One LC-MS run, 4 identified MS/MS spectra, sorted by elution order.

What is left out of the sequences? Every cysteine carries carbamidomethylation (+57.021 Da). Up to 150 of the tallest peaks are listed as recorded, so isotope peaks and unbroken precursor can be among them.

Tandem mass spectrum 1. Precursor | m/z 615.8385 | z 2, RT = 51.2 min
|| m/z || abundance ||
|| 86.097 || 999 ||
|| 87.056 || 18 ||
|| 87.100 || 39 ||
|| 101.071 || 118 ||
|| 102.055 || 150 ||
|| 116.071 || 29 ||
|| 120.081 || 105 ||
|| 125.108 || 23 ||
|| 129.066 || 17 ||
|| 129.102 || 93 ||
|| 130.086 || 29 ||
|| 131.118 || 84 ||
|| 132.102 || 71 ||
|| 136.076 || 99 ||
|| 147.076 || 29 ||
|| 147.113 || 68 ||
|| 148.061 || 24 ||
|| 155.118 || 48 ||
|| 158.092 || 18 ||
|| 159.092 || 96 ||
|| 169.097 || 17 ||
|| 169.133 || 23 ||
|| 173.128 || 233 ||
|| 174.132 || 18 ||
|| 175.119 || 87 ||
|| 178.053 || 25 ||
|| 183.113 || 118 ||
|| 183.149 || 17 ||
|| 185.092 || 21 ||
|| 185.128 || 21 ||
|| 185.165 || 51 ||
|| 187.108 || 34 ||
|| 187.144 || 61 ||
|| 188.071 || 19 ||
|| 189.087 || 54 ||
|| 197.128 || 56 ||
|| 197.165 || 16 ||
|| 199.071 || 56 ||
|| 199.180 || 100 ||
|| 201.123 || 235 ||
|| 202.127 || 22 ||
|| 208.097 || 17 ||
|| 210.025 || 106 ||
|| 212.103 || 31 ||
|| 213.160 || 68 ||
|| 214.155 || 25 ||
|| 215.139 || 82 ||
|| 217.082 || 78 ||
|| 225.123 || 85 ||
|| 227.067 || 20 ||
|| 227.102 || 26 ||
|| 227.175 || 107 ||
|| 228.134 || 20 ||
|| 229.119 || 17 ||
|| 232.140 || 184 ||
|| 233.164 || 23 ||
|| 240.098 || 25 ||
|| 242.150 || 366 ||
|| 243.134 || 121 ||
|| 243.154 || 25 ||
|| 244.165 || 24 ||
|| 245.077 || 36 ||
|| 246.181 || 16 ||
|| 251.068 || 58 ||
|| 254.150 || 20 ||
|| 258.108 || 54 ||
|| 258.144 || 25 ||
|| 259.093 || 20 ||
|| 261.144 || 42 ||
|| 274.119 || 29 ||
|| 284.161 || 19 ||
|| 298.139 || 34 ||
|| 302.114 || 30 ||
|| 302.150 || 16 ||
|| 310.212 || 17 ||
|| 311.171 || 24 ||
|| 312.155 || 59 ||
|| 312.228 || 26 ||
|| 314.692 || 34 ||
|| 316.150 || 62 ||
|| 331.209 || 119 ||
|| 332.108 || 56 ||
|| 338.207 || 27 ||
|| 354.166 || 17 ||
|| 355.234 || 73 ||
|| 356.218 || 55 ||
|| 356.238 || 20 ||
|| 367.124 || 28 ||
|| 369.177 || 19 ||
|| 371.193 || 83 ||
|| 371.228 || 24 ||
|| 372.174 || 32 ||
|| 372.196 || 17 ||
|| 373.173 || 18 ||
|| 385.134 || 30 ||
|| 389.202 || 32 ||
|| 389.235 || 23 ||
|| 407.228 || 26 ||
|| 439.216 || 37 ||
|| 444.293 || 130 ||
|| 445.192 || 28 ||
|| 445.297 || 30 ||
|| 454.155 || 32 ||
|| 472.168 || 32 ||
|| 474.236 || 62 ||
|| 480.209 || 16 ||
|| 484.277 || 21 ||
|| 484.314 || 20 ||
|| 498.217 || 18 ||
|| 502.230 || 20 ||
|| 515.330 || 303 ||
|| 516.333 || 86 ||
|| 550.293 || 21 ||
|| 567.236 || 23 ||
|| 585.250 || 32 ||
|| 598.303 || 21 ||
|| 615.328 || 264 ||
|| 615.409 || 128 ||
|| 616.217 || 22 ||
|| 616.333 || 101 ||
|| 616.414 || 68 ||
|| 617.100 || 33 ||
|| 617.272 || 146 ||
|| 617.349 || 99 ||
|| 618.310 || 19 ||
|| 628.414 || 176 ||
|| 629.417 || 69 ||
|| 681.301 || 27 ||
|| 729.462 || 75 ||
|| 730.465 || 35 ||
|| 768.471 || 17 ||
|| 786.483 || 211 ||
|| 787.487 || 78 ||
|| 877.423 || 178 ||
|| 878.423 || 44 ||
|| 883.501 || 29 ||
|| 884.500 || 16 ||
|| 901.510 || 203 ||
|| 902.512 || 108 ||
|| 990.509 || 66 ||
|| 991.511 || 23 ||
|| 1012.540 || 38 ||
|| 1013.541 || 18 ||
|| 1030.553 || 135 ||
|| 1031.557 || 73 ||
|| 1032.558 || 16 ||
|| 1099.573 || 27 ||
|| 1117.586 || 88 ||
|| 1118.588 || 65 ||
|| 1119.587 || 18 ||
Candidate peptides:
#1 LSEDGTIALVGR (prob. 99%)
Precursor mass error: +0.7 ppm; Explained intensity: 51%; Backbone bonds with an ion: 11 of 11; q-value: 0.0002
Assigned peaks:
86.097 L/I immonium
515.330 y5
201.123 b2
173.128 a2
786.483 y8
901.510 y9
232.140 y2
628.414 y6
102.055 E immonium
1030.553 y10
444.293 y4
331.209 y3
183.113 b2-H2O
902.512 y9 isotope
1117.586 y11
175.119 y1
516.333 y5 isotope
215.139 internal TI
217.082 internal SE
787.487 y8 isotope
729.462 y7
1031.557 y10 isotope
629.417 y6 isotope
213.160 internal LV
1118.588 y11 isotope
187.144 internal TI-CO
312.155 b3-H2O
197.128 internal TI-H2O
332.108 internal SED
199.071 internal SE-H2O
189.087 internal SE-CO
185.165 internal LV-CO
87.100 L/I immonium isotope
1012.540 y10-H2O
245.077 internal ED
730.465 y7 isotope
585.250 b6-H2O
445.297 y4 isotope
883.501 y9-H2O
445.192 b4
1099.573 y11-H2O
202.127 b2 isotope
185.128 internal IA
550.293 y11-H2O++
227.067 internal ED-H2O
174.132 a2 isotope
158.092 y1-NH3
1013.541 y10-H2O isotope
1119.587 y11 2nd isotope
768.471 y8-H2O
1032.558 y10 2nd isotope
884.500 y9-H2O isotope

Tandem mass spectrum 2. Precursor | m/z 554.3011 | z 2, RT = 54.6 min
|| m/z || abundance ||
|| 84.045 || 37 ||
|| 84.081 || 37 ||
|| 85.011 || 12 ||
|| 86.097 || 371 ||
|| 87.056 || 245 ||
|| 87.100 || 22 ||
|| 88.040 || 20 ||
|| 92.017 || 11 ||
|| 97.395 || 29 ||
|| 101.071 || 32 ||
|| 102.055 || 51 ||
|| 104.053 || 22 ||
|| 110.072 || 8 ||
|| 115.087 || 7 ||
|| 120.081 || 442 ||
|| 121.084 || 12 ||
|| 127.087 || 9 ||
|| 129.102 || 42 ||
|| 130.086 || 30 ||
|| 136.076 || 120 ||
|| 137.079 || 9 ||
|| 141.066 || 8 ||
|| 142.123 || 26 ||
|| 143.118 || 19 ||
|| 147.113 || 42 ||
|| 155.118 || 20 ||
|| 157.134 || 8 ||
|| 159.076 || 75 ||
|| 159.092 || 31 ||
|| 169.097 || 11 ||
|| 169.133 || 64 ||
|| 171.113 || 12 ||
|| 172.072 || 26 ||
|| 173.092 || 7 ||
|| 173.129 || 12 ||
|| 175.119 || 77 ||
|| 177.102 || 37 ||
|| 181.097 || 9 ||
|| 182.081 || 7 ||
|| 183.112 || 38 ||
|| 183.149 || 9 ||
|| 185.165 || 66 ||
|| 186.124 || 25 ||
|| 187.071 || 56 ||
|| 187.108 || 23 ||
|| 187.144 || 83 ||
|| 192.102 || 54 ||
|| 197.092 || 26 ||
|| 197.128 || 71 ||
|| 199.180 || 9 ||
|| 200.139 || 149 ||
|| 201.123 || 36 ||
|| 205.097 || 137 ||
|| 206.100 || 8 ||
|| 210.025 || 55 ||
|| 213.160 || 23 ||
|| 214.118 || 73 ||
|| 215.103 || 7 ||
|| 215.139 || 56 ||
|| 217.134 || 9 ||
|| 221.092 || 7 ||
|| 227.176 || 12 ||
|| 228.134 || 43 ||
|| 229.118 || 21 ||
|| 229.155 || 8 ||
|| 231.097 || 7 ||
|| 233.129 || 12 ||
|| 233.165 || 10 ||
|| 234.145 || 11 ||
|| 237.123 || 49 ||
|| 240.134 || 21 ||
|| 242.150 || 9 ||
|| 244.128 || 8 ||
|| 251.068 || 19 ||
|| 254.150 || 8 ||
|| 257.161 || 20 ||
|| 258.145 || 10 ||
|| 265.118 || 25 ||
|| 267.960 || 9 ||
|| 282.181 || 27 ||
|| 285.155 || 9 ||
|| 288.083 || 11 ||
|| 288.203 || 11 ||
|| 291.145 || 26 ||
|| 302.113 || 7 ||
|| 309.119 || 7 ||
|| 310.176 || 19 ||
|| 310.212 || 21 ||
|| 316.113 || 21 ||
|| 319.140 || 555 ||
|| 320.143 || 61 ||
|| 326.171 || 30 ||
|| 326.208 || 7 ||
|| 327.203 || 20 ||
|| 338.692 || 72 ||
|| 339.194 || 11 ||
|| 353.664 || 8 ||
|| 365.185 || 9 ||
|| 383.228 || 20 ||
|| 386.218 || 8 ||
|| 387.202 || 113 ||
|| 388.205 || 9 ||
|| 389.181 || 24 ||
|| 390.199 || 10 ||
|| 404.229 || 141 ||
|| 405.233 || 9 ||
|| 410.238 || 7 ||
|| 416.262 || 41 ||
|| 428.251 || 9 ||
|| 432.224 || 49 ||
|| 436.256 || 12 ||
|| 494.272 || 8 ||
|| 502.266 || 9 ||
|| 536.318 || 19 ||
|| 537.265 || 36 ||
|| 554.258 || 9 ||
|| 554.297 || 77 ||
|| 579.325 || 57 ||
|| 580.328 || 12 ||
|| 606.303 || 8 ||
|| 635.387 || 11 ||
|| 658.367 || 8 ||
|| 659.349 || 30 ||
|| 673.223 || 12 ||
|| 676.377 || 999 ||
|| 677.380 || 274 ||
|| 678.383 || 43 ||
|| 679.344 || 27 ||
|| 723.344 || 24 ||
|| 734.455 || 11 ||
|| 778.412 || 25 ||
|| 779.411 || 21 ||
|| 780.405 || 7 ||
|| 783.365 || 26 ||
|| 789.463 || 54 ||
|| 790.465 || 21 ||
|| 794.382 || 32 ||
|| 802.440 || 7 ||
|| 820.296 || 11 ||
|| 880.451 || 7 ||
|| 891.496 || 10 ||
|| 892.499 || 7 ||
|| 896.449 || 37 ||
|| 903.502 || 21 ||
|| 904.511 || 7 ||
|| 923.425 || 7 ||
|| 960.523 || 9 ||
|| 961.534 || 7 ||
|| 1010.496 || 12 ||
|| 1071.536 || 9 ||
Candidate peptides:
#1 FGNIPYGAIR (prob. 99%)
Precursor mass error: +0.3 ppm; Explained intensity: 64%; Backbone bonds with an ion: 8 of 9; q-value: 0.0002
Assigned peaks:
676.377 y6
319.140 b3
120.081 F immonium
86.097 L/I immonium
677.380 y6 isotope
87.056 N immonium
200.139 internal NI-CO
404.229 a4
205.097 b2
136.076 Y immonium
175.119 y1
554.297 precursor++
338.692 y6++
320.143 b3 isotope
579.325 y5
789.463 y7
432.224 b4
678.383 y6 2nd isotope
228.134 internal NI
416.262 y4
177.102 a2
659.349 y6-NH3
172.072 internal GN
291.145 a3
389.181 internal PYGA
87.100 L/I immonium isotope
903.502 y8
790.465 y7 isotope
580.328 y5 isotope
121.084 F immonium isotope
288.203 y2
339.194 y6++ isotope
137.079 Y immonium isotope
960.523 y9
242.150 internal GAI
405.233 a4 isotope
502.266 internal PYGAI
285.155 internal GNI
206.100 b2 isotope
961.534 y9 isotope
221.092 internal YG
904.511 y8 isotope
302.113 b3-NH3

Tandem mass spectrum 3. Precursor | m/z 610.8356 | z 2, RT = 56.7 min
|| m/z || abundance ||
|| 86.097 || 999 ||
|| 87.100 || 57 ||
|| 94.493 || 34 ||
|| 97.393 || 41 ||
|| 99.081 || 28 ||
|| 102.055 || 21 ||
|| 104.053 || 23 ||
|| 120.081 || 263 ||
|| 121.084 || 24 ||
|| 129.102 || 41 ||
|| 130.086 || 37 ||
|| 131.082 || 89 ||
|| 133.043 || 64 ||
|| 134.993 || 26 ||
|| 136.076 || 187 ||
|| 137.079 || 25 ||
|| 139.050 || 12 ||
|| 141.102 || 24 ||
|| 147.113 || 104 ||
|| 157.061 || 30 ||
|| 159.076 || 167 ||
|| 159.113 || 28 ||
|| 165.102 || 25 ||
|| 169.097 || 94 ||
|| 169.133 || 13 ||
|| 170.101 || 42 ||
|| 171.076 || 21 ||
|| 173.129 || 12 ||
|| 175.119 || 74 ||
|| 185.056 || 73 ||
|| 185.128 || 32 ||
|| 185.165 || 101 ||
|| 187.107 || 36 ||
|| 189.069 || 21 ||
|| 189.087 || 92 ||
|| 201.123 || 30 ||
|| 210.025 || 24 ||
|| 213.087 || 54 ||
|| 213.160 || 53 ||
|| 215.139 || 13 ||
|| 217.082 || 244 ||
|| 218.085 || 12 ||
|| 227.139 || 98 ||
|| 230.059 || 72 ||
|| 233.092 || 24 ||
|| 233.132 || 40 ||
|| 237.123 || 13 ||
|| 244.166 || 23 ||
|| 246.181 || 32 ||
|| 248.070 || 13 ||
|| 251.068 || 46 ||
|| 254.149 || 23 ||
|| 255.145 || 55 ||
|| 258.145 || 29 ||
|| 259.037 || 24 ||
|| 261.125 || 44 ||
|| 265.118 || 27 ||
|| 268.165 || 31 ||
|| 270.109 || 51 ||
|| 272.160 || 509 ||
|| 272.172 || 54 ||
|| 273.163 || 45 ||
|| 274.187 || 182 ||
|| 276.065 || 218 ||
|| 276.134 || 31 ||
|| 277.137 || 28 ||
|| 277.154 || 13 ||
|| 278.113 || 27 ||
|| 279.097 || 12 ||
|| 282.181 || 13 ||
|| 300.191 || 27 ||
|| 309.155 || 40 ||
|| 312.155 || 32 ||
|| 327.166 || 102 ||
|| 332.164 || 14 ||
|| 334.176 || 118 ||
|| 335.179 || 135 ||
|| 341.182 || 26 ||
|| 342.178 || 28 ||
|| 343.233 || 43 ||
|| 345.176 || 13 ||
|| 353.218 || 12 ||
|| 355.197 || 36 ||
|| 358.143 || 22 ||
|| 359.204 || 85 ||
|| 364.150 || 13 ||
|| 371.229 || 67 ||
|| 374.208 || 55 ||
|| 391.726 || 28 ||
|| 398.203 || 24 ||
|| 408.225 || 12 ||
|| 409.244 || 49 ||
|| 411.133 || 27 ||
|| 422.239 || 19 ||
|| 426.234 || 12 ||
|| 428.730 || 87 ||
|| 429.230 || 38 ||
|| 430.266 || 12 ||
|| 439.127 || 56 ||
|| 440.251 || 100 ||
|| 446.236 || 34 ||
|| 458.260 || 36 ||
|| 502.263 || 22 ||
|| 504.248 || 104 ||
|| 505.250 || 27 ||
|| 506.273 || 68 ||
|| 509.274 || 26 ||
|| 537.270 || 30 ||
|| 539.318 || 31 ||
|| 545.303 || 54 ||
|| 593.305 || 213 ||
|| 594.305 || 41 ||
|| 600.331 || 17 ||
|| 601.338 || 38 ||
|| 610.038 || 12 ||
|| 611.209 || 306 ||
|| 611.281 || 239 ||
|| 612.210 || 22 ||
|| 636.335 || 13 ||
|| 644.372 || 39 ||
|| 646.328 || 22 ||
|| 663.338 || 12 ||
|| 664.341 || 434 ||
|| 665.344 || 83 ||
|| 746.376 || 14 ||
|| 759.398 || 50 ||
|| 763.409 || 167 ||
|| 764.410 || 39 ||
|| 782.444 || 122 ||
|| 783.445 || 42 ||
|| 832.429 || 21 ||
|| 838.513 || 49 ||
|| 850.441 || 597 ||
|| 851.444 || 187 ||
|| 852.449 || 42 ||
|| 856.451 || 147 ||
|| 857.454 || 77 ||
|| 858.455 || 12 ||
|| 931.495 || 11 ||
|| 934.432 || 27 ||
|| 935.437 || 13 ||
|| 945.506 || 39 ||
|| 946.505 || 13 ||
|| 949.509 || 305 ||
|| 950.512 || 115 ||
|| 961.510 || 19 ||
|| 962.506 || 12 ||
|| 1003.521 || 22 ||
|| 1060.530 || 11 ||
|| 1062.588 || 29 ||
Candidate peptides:
#1 SAIVSVASFSPR (prob. 99%)
Precursor mass error: +0.5 ppm; Explained intensity: 49%; Backbone bonds with an ion: 10 of 11; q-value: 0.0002
Assigned peaks:
86.097 L/I immonium
850.441 y8
272.160 b3
664.341 y6
120.081 F immonium
593.305 y5
851.444 y8 isotope
763.409 y7
159.076 b2
185.165 internal IV-CO
440.251 b5-H2O
169.097 internal VS-H2O
131.082 a2
359.204 y3
665.344 y6 isotope
175.119 y1
506.273 y4
371.229 b4
87.100 L/I immonium isotope
255.145 y2-NH3
272.172 y2
213.160 internal IV
273.163 b3 isotope
343.233 a4
852.449 y8 2nd isotope
594.305 y5 isotope
764.410 y7 isotope
187.107 internal VS
458.260 b5
185.128 internal AI
539.318 b6-H2O
258.145 internal SVA
1062.588 y10
342.178 y3-NH3
159.113 internal VS-CO
300.191 internal IVS
121.084 F immonium isotope
254.149 b3-H2O
244.166 a3
646.328 y6-H2O
832.429 y8-H2O
746.376 y7-NH3
345.176 internal SVAS
282.181 internal IVS-H2O
353.218 b4-H2O
430.266 a5
931.495 b10-H2O

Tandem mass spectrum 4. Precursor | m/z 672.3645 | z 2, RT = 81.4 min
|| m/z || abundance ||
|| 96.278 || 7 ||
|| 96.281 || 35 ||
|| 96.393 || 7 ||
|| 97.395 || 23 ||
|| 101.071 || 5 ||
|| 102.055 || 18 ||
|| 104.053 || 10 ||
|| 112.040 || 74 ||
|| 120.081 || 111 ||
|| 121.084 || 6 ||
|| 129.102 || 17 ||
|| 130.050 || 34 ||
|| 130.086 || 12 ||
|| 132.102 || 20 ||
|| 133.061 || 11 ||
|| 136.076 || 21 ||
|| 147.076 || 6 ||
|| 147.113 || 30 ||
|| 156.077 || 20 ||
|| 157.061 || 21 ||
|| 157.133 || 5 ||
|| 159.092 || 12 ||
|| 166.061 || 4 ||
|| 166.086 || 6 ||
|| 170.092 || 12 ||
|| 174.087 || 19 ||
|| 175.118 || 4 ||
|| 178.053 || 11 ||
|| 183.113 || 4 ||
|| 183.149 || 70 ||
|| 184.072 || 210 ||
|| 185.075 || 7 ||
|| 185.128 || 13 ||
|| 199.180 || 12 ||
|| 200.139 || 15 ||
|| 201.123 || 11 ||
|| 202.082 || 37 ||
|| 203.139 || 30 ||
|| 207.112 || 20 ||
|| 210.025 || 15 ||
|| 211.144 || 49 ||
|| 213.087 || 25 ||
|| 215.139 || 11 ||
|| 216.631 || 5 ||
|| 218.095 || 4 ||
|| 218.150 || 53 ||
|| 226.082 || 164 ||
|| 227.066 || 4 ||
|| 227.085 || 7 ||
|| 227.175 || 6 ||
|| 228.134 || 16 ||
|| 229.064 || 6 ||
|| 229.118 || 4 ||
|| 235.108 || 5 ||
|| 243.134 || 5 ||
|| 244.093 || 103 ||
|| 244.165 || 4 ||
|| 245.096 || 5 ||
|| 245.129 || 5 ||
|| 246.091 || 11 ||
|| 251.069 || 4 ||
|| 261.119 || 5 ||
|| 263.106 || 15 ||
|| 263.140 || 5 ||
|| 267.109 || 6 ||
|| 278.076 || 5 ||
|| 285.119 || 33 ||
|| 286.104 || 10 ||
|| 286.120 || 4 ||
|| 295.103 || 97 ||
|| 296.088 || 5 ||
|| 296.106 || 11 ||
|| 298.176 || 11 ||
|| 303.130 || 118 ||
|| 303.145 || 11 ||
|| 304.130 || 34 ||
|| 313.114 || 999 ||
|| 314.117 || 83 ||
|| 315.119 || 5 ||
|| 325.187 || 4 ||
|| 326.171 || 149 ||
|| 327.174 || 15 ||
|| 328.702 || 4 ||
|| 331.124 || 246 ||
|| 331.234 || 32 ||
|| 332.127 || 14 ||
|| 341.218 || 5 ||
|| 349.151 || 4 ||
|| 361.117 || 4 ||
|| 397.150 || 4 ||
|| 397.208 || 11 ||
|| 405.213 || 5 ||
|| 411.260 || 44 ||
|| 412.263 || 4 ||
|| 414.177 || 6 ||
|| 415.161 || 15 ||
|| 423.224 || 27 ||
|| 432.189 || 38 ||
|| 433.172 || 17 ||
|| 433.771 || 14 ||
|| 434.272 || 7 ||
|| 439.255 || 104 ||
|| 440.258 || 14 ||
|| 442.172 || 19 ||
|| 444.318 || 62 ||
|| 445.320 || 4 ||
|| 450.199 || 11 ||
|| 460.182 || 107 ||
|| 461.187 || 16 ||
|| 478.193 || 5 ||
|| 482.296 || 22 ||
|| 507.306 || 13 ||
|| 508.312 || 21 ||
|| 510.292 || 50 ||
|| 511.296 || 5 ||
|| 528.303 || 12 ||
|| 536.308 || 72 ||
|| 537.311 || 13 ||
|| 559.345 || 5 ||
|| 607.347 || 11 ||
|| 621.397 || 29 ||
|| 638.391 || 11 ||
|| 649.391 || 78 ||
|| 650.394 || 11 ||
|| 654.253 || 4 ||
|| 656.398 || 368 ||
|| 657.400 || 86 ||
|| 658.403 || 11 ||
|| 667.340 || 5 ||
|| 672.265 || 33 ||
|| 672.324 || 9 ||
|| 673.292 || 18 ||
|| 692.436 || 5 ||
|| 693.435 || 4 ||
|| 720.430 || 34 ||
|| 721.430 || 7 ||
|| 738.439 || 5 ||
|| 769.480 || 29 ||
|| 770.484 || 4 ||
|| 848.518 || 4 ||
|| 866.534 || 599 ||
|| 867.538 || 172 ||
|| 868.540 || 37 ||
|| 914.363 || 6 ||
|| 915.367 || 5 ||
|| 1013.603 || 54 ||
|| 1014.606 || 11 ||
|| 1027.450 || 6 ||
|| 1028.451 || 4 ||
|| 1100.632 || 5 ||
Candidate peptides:
#1 [+42.0106]-SNSFPIPDLIAK (prob. 99%)
Precursor mass error: +0.9 ppm; Explained intensity: 81%; Backbone bonds with an ion: 11 of 11; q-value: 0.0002
Assigned peaks:
313.114 b3-H2O
866.534 y8
656.398 y6
331.124 b3
184.072 internal NS-H2O
867.538 y8 isotope
226.082 b2-H2O
326.171 internal IPD
303.130 a3
120.081 F immonium
460.182 b4-H2O
439.255 internal IPDL
244.093 b2
657.400 y6 isotope
314.117 b3-H2O isotope
649.391 internal PIPDLI
536.308 internal PIPDL
183.149 internal PI-CO
444.318 y4
1013.603 y9
218.150 y2
510.292 internal PDLIA
211.144 internal PI
202.082 internal NS
868.540 y8 2nd isotope
130.050 b1
331.234 y3
147.113 y1
769.480 y7
423.224 internal PIPD
213.087 internal PD
207.112 internal SF-CO
174.087 internal NS-CO
102.055 a1
129.102 y1-H2O
461.187 b4-H2O isotope
200.139 y2-H2O
327.174 internal IPD isotope
332.127 b3 isotope
433.771 y8++
440.258 internal IPDL isotope
537.311 internal PIPDL isotope
507.306 y9++
185.128 internal IA
130.086 y1-NH3
199.180 internal LI-CO
450.199 a4
1014.606 y9 isotope
650.394 internal PIPDLI isotope
201.123 y2-NH3
658.403 y6 2nd isotope
638.391 y6-H2O
185.075 internal NS-H2O isotope
434.272 y8++ isotope
227.085 b2-H2O isotope
227.175 internal LI
121.084 F immonium isotope
1100.632 y10
478.193 b4
559.345 y5
245.096 b2 isotope
511.296 internal PDLIA isotope
245.129 internal FP
235.108 internal SF
157.133 internal IA-CO
315.119 b3-H2O 2nd isotope
848.518 y8-H2O
445.320 y4 isotope
770.484 y7 isotope
349.151 internal NSF
227.066 b2-NH3
229.118 internal DL
328.702 y6++

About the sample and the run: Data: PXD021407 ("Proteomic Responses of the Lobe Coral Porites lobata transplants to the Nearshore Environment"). Sample origin: Porites lobata. Experimental condition: material: coral fragment; extract: host S9 post-mitochondrial protein fraction, tryptic digest. The protein sample was treated with trypsin for digestion. The mass spectrometer used was Q Exactive, with HCD as the fragmentation method.